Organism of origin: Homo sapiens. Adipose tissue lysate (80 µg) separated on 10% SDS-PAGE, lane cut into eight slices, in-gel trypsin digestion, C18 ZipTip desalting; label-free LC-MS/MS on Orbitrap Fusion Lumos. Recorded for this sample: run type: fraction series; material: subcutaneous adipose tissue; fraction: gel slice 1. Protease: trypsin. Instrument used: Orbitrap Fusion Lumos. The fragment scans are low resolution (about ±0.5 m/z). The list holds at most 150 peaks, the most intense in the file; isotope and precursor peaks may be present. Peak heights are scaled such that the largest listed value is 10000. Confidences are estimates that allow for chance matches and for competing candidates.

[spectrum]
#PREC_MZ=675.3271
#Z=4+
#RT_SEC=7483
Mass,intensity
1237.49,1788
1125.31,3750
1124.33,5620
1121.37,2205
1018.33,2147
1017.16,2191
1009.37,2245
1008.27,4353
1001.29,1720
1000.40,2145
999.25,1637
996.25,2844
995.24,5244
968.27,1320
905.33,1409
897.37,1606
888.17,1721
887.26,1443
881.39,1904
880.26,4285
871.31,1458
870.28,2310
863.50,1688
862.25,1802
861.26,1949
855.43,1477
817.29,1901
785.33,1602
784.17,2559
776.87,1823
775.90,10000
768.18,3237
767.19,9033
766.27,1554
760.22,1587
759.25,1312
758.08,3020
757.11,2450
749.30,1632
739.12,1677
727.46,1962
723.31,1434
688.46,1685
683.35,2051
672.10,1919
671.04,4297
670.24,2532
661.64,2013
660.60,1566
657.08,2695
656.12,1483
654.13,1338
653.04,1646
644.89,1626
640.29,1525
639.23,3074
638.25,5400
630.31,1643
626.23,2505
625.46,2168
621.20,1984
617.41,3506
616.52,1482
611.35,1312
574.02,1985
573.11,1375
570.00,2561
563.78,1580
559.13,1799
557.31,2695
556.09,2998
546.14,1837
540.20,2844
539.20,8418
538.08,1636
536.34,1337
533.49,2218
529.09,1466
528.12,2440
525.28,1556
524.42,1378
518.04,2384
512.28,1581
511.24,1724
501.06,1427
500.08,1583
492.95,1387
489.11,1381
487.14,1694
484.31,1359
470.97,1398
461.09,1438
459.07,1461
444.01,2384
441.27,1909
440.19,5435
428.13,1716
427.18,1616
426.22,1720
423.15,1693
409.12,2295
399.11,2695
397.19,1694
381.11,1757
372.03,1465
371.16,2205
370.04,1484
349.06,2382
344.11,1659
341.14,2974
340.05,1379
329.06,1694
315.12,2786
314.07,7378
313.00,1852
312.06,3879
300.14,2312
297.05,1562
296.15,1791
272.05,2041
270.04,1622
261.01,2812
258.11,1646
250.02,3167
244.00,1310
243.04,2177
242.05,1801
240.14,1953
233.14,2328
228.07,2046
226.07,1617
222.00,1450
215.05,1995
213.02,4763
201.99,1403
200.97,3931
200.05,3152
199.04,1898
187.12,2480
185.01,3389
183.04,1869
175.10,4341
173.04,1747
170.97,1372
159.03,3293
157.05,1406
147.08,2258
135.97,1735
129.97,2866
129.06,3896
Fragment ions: 175.10 -> y1, 312.06 -> y2, 440.19 -> y3, 539.20 -> y4, 638.25 -> y5, 767.19 -> y6, 880.26 -> y7, 995.24 -> y8, 1124.33 -> y9, 1237.49 -> y10, 727.46 -> y12^2, 775.90 -> y13^2, 258.11 -> b2, 444.01 -> b3, 888.17 -> b7, 671.04 -> p-H2O^4, 159.03 -> imm(W), 441.27 -> y3 13C, 540.20 -> y4 13C, 768.18 -> y6 13C, 881.39 -> y7 13C, 996.25 -> y8 13C, 1125.31 -> y9 13C
Shortlist:
#1 EKWLAEMEMPDTLEDLEVVQHR: 99%
Chemical formula: C117H184N30O39S2 | Precursor mass error: +0.5 ppm | Explained intensity: 27% | Bonds covered: 15 of 21 | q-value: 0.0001 | Neutral mass: 2697.279 Da | Order taken from the database: E1-K2, L4-M7, E8-M9, D11-T12